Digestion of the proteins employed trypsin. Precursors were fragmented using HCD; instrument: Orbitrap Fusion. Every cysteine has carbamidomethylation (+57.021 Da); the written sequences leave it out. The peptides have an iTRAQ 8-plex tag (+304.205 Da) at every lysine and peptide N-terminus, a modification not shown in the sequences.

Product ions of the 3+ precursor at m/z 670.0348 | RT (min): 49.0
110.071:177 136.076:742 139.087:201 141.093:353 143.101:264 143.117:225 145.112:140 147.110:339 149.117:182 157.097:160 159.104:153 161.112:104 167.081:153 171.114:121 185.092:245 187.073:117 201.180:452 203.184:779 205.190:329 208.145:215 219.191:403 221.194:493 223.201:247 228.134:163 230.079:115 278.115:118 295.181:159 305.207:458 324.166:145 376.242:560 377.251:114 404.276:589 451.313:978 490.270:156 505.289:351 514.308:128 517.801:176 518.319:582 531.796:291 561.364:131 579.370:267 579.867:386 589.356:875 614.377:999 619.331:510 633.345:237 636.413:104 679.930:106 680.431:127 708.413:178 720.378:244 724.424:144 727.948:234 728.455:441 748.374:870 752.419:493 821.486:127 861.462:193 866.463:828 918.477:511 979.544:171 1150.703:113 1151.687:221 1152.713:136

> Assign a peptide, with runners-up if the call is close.
VNAYNLSDNVYK - confident

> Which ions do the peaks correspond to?
136.076 imm Y, 404.276 b1, 451.313 y1, 518.319 b2, 561.364 a3, 589.356 b3, 614.377 y2, 724.424 a4, 752.419 b4, 866.463 b5, 979.544 b6

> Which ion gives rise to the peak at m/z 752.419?
It is b4 at m/z 752.419: the first 4 residues (VNAY), charge 1+.

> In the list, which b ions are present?
b1, b2, b3, b4, b5 and b6.